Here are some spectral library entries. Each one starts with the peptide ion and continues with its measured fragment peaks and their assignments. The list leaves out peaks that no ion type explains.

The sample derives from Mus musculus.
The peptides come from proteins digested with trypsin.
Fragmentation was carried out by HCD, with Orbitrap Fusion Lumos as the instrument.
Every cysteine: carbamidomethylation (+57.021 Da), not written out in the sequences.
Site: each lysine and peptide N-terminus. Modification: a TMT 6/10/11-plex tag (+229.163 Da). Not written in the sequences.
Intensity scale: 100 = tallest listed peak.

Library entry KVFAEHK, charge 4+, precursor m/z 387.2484
110.071	19	Imm-H
120.081	6	Imm-F
230.170	83	intact tag
257.170	19	y2(2+)
294.217	15	b1(2+)
312.686	4	y3-H2O(2+)
343.751	29	b2(2+)
359.249	3	y1-NH3
376.275	100	y1
417.285	50	b3(2+)
452.804	19	b4(2+)
513.334	18	y2
517.326	13	b5(2+)
587.427	3	b1
624.366	2	y3-H2O
642.378	3	y3
ID confidence: high, 99%